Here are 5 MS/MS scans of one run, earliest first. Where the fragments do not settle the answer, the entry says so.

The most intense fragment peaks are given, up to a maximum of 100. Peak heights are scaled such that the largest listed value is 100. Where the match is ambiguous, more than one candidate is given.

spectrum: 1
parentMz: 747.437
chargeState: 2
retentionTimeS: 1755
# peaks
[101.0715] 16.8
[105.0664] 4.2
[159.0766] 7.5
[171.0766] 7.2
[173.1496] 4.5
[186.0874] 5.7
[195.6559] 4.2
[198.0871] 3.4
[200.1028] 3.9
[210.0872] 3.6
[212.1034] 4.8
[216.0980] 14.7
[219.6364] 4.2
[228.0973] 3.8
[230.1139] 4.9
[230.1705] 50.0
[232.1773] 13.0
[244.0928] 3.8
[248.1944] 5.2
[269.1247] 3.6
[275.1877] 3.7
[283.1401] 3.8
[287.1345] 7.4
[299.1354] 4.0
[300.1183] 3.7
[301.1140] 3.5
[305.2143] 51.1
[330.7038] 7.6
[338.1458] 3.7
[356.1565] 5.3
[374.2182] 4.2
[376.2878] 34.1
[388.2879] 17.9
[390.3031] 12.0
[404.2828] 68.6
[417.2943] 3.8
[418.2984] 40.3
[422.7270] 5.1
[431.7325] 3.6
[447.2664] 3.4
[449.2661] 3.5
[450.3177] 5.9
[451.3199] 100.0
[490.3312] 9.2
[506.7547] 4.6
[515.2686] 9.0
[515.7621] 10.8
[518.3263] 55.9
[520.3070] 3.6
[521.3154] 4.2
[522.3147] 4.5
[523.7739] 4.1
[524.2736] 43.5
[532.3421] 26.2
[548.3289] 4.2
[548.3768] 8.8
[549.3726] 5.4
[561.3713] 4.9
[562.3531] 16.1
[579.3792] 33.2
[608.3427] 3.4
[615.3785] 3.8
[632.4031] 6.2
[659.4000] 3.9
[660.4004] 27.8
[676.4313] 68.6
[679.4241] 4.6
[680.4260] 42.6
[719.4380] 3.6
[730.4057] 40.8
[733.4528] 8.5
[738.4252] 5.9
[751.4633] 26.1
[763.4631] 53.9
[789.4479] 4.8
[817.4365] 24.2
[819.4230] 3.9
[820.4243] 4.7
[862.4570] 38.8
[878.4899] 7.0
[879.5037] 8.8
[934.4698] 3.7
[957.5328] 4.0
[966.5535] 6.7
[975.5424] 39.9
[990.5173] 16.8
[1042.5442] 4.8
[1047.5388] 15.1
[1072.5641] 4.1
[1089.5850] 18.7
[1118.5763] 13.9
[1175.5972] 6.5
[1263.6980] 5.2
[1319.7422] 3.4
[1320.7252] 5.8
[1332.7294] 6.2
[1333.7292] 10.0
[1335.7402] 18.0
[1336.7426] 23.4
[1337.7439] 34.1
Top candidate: (+304.21)-VNPDSPQK(+304.21) at M+1
Est. probability: 99%
Elemental formula: C53[13C]14H111N13[15N]4O20
Share of listed intensity explained: 49%
Neutral mass: 1492.859 Da (M+1 peak)
Stretches of unproven order: none
Ion assignments:
ion	m/z
Imm-Q	101.0715
int(NP)	212.1034
int(PDS)	300.1183
cleaved tag	305.2143
a1	376.2878
b1	404.2828
y1	451.3199
a2	490.3312
b2	518.3263
y2-18	561.3713
y2-17	562.3531
y2	579.3792
b3	615.3785
y3-17	659.4000
y3-17 iso1	660.4004
y3	676.4313
b4	730.4057
prec-17(2+)	738.4252
y4	763.4631
a5	789.4479
b5	817.4365
y5	878.4899
y6-18	957.5328
y6	975.5424
b7	1042.5442
y7-17	1072.5641
y7	1089.5850

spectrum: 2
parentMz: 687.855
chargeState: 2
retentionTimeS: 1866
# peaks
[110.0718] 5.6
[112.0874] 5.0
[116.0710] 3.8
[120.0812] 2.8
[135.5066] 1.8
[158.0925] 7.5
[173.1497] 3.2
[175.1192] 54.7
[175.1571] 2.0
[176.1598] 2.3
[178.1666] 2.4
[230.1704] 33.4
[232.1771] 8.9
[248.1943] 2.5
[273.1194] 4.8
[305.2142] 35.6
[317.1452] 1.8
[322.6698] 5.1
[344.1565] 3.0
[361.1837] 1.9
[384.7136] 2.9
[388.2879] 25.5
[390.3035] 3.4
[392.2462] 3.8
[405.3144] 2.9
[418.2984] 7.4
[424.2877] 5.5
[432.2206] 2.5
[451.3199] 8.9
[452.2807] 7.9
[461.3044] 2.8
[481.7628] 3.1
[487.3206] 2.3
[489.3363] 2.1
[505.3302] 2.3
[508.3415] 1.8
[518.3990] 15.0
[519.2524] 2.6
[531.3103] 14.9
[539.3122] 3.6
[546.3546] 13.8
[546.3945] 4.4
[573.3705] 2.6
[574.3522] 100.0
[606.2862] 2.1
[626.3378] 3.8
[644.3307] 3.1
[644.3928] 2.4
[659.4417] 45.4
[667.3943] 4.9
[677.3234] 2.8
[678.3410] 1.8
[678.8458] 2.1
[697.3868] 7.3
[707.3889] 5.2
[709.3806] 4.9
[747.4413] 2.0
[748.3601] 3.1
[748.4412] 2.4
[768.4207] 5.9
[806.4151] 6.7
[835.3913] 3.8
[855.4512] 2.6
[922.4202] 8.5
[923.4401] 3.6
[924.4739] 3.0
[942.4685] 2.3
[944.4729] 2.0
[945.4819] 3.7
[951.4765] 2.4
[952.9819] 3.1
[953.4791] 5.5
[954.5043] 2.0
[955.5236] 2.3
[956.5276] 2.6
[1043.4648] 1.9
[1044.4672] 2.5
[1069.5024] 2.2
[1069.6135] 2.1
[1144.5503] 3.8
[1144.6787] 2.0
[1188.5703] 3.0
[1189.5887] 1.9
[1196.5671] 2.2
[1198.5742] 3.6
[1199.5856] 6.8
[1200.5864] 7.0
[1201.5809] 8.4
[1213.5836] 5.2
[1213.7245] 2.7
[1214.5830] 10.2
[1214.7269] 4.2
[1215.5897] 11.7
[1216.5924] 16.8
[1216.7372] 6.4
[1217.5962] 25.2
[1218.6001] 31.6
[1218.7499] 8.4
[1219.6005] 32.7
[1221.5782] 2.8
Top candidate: (+304.21)-FSSAASSAADR at M+1
Est. probability: 99%
Elemental formula: C51[13C]7H93N15[15N]2O21
Share of listed intensity explained: 26%
Neutral mass: 1373.695 Da (M+1 peak)
Stretches of unproven order: A9-D10
Ion assignments:
ion	m/z
Imm-R-17	112.0874
Imm-F	120.0812
y1-17	158.0925
y1	175.1192
y2-17	273.1194
cleaved tag	305.2142
y3-17	344.1565
y3	361.1837
a1	424.2877
y4	432.2206
b1	452.2807
y5	519.2524
b2	539.3122
y6	606.2862
b3	626.3378
y7	677.3234
prec-18(2+)	678.3410
prec-17(2+)	678.8458
b4	697.3868
y8	748.3601
b5	768.4207
y9	835.3913
b6	855.4512
y10	922.4202
b7-18	924.4739
b10	1199.5856
b10 iso1	1200.5864
b10 iso2	1201.5809

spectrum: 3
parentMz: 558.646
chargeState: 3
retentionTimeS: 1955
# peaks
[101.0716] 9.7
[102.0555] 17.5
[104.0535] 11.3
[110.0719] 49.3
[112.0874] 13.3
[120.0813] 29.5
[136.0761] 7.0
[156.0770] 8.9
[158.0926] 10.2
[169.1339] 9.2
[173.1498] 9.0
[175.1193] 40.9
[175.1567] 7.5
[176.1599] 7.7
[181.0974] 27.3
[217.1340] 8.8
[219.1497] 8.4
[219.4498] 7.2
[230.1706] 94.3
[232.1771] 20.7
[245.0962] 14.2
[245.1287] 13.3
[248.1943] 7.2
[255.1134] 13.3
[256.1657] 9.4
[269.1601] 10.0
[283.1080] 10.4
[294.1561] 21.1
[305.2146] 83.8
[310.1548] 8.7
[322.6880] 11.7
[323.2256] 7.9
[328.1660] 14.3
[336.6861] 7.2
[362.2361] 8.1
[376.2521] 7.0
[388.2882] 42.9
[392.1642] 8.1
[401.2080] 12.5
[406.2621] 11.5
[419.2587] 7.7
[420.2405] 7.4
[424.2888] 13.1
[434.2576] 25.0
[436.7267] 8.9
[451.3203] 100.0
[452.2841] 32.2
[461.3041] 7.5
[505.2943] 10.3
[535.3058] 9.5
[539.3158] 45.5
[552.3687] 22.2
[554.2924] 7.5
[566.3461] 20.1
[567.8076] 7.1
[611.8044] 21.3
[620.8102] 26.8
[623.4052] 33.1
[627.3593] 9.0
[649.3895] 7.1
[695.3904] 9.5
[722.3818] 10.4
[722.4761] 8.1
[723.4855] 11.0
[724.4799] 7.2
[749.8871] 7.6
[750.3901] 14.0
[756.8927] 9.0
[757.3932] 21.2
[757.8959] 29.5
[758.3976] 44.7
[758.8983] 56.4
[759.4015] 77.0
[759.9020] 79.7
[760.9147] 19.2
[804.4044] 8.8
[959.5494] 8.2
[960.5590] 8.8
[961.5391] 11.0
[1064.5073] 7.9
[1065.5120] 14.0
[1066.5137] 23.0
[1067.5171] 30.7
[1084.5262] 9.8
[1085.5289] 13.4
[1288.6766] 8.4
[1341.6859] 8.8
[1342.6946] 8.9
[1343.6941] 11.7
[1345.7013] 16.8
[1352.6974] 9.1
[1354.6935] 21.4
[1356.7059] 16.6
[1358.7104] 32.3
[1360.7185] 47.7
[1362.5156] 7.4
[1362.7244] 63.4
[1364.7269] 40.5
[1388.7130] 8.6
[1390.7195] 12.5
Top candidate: (+304.21)-FSPGREEDK(+304.21) at M+1
Est. probability: 60%
Neutral mass: 1672.916 Da (M+1 peak)
Ion assignments:
ion	m/z
Imm-E	102.0555
Imm-R-17	112.0874
Imm-F	120.0813
cleaved tag	305.2146
a1	424.2888
y1	451.3203
b1	452.2841
b2	539.3158
b7(2+)	554.2924
y2	566.3461
y7(2+)	567.8076
b8(2+)	611.8044
y3	695.3904

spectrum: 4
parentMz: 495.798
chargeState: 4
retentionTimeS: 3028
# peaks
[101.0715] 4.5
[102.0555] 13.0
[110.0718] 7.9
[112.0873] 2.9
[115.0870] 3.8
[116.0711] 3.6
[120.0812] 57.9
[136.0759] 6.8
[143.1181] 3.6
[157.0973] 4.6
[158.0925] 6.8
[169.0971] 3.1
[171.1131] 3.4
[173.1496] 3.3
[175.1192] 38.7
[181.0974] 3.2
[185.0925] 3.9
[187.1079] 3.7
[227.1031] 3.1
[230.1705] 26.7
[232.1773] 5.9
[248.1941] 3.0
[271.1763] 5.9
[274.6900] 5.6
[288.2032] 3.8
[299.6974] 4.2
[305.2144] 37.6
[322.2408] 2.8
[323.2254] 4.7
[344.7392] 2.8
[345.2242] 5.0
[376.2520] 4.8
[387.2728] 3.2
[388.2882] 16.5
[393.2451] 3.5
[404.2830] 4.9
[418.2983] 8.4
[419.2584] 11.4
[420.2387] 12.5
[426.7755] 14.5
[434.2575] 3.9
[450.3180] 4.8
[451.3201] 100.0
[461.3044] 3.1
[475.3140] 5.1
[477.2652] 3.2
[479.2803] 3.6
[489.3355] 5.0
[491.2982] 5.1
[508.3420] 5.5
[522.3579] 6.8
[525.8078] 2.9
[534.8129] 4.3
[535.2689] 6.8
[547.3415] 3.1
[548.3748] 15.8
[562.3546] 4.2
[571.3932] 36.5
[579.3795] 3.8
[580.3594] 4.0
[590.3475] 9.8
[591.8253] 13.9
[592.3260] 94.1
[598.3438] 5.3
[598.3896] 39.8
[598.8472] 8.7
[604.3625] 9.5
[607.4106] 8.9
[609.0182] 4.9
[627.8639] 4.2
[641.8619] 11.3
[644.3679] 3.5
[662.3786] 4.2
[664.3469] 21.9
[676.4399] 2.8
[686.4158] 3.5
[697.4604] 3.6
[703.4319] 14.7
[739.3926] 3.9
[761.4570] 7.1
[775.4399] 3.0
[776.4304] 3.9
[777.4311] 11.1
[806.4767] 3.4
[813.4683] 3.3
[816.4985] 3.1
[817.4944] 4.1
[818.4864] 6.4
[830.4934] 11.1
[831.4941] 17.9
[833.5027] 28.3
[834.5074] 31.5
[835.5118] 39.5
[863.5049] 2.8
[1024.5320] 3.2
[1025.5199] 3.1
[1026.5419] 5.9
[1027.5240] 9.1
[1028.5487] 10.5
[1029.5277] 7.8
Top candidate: (+304.21)-K(+304.21)DESDVVFK(+304.21) at M+1
Est. probability: 99%
Elemental formula: C71[13C]21H150N14[15N]6O26
Share of listed intensity explained: 40%
Neutral mass: 1979.163 Da (M+1 peak)
Stretches of unproven order: K1-D2
Ion assignments:
ion	m/z
Imm-E	102.0555
Imm-F	120.0812
y2(2+)	299.6974
cleaved tag	305.2144
b2(2+)	426.7755
y1	451.3201
b3(2+)	491.2982
b4-18(2+)	525.8078
b4(2+)	534.8129
b5(2+)	592.3260
y2	598.3896
b6(2+)	641.8619
y3	697.4604
b2-17	835.5118

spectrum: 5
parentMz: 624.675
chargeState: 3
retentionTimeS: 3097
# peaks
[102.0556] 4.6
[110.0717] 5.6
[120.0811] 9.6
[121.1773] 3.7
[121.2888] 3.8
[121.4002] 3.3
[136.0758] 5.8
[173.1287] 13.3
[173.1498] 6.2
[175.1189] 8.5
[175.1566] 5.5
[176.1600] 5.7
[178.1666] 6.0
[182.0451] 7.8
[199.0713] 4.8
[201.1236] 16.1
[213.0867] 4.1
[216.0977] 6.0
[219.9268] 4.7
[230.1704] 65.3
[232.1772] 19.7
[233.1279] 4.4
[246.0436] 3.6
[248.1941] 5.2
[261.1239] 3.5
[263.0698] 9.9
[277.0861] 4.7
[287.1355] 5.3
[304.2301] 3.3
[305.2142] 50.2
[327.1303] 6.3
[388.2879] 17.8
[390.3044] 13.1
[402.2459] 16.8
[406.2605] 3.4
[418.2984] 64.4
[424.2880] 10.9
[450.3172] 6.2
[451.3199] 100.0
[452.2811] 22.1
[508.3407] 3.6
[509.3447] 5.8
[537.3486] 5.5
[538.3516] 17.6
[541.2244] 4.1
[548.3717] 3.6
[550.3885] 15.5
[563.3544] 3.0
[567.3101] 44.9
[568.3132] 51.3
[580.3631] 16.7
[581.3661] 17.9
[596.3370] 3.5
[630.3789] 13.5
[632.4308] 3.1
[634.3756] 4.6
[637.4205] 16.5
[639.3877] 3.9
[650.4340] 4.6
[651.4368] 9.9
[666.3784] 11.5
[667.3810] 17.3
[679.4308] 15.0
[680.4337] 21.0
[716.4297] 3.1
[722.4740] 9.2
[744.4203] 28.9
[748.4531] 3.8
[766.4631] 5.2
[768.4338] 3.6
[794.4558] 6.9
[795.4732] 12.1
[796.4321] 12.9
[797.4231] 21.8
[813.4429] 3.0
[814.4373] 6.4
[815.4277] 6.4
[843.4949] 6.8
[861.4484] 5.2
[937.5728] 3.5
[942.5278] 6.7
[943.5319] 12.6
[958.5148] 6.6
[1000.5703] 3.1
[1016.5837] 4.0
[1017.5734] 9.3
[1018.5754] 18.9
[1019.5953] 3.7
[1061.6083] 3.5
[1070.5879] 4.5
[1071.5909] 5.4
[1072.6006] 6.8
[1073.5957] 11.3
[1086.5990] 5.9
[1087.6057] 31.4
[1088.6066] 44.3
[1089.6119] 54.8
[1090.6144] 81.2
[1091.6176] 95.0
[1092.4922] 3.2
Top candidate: (+304.21)-LPDNVDM(+15.99)ESVK(+304.21) at M+1
Est. probability: 99%
Elemental formula: C68[13C]14H137N15[15N]4O27S
Share of listed intensity explained: 23%
Neutral mass: 1871.003 Da (M+1 peak)
Stretches of unproven order: P2-D3
Ion assignments:
ion	m/z
Imm-E	102.0556
cleaved tag	305.2142
a1	390.3044
b1	418.2984
y1	451.3199
y2	550.3885
b3	630.3789
y3	637.4205
a4	716.4297
b4	744.4203
y4-18	748.4531
y4	766.4631
b5	843.4949
b6	958.5148

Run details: The specimen is from Arabidopsis thaliana. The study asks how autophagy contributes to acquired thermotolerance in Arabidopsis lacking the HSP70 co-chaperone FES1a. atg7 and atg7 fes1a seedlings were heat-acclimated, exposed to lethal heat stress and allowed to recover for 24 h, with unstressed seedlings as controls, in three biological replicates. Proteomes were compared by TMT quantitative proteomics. Recorded for this sample: material: seedlings; medium: MS solid medium. Proteolysis was carried out with trypsin. Instrument = Q Exactive HF; fragmentation = HCD.